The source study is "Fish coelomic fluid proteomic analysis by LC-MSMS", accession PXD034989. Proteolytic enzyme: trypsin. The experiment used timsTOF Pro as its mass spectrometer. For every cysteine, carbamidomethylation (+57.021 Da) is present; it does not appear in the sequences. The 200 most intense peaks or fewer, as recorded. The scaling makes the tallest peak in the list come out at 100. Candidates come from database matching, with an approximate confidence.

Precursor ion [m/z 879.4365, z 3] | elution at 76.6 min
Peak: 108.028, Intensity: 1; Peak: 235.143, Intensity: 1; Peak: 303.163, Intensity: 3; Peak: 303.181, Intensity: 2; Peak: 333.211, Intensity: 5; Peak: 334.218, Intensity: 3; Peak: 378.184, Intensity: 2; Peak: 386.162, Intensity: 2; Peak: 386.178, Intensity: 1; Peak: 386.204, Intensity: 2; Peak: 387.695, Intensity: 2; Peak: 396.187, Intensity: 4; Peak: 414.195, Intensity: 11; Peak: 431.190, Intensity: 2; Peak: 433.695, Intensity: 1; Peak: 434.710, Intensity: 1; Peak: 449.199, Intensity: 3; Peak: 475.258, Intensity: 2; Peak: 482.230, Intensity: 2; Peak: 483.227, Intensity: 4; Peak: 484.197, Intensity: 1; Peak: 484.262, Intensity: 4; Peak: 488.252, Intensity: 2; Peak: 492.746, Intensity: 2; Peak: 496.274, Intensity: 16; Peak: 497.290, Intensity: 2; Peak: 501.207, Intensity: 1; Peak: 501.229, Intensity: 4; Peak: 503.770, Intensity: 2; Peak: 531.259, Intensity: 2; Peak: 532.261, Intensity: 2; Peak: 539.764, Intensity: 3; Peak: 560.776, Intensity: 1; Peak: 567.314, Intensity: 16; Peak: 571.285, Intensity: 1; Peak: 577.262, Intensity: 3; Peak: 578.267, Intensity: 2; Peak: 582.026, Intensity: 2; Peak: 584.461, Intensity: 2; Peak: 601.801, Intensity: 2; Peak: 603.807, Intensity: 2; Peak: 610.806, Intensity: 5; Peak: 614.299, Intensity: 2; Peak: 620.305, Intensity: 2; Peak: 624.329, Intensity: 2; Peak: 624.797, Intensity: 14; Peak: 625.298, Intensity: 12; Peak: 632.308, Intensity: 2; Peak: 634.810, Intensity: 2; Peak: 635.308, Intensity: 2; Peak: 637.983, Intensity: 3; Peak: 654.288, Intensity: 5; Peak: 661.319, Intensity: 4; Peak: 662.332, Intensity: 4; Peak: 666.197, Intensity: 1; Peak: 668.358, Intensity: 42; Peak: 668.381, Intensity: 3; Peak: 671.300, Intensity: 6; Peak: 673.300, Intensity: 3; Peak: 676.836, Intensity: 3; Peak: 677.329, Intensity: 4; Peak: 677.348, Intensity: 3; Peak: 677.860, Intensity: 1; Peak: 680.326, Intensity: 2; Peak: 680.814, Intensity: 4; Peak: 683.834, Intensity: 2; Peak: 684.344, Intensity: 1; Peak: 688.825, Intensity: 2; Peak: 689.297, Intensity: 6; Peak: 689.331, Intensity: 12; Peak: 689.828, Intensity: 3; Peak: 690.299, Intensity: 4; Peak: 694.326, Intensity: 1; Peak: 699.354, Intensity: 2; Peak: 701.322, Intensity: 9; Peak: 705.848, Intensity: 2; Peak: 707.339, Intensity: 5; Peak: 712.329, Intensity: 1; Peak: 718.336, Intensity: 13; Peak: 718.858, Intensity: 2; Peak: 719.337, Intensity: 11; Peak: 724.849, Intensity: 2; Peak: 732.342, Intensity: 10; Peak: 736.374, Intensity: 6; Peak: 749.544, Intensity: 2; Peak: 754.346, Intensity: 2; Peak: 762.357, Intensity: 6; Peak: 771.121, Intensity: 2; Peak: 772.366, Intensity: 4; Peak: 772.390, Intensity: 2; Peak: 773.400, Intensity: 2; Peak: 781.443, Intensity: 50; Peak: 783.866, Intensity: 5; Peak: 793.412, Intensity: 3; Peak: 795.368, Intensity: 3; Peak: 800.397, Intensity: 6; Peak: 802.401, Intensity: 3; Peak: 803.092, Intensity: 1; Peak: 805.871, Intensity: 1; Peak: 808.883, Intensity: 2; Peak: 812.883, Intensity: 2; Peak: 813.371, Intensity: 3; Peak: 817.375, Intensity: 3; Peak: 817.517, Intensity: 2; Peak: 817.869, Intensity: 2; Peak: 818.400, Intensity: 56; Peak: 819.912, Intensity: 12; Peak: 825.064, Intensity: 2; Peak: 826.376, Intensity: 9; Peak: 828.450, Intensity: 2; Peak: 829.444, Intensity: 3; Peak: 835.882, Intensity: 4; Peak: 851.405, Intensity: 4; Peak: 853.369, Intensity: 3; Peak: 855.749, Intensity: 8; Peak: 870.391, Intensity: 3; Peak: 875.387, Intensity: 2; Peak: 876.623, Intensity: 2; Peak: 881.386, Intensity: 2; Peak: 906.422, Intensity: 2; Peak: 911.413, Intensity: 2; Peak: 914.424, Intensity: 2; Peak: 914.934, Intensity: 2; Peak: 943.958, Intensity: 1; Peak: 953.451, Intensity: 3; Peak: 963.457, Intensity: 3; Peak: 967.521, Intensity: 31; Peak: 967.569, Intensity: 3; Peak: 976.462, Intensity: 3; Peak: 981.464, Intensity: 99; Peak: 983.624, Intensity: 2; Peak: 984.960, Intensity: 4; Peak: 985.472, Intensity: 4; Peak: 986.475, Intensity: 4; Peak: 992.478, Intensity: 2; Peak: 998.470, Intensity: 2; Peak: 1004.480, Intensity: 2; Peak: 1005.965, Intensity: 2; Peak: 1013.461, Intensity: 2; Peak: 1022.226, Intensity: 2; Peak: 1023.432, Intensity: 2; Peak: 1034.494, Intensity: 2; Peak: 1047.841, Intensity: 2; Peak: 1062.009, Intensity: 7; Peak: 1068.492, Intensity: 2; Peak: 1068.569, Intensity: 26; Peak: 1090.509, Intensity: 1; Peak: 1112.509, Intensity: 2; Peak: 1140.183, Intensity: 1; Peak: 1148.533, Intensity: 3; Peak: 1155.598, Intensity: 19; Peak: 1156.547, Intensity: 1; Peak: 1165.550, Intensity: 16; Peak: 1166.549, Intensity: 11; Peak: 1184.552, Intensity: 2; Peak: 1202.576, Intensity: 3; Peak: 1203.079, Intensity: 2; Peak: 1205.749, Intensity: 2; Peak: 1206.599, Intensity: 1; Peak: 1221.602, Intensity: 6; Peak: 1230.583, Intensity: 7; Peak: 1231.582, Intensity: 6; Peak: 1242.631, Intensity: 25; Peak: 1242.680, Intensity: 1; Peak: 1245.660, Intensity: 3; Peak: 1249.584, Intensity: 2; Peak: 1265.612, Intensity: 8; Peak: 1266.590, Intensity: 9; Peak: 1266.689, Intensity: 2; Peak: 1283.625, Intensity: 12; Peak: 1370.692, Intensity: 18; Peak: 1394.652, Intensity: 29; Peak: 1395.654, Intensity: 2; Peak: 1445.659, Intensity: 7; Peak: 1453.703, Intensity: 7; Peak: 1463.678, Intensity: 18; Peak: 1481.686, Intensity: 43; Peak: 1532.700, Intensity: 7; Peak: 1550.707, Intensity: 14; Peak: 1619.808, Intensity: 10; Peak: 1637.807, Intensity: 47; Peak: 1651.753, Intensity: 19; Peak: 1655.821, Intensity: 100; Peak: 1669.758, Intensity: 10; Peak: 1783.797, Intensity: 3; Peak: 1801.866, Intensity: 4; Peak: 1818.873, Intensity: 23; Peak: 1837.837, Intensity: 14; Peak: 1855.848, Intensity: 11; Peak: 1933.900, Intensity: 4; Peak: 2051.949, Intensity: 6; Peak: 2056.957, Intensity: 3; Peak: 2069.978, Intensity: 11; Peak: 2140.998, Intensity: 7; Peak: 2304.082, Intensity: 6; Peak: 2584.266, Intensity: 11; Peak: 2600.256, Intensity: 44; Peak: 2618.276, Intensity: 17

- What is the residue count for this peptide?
  Its length is 24 residues.

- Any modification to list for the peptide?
  Negative.

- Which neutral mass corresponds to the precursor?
  Using (m/z − 1.00728) × 3, the mass is 2635.288 Da.

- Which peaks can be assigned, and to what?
  333.211 → y3
496.274 → y4
567.314 → y5
668.358 → y6
781.443 → y7
967.521 → y8
484.262 → y8^2
1068.569 → y9
1155.598 → y10
1242.631 → y11
1370.692 → y12
736.374 → y13^2
1655.821 → y15
1818.873 → y16
632.308 → b6
818.400 → b8
981.464 → b9
539.764 → b10^2
1165.550 → b11
1266.590 → b12
1394.652 → b13
1481.686 → b14
1669.758 → b16
1855.848 → b17
984.960 → b18^2
2069.978 → b19
2140.998 → b20
2304.082 → b21
475.258 → y8-18^2
676.836 → y12-18^2
677.329 → y12-17^2
1637.807 → y15-18
1801.866 → y16-17
701.322 → b7-18
800.397 → b8-18
963.457 → b9-18
482.230 → b9-18^2
1148.533 → b11-17
624.797 → b12-18^2
688.825 → b13-18^2
1463.678 → b14-18
732.342 → b14-18^2
1550.707 → b15-18
1651.753 → b16-18
826.376 → b16-18^2
1837.837 → b17-18
976.462 → b18-17^2
2051.949 → b19-18
1062.009 → b20-18^2
414.195 → int. PSTQ
449.199 → int. YPST
488.252 → int. STWL
501.229 → int. PSTQS
625.298 → b12-18^2 13C
1166.549 → b11 13C
1395.654 → b13 13C

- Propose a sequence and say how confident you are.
  KPDGSFSVYPSTQSSTWLTAYVSK
Estimated confidence: confident
Close rivals: -

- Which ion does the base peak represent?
  The signal at m/z 1655.821 corresponds to y15, namely the last 15 residues (PSTQSSTWLTAYVSK), charge 1+.

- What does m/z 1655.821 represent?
  m/z 1655.821 is labelled y15, which refers to the last 15 residues (PSTQSSTWLTAYVSK), charge 1+.

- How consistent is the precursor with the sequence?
  theoretical_mz=879.4341; error=+2.7 ppm.

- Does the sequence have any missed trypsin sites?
  No site was missed.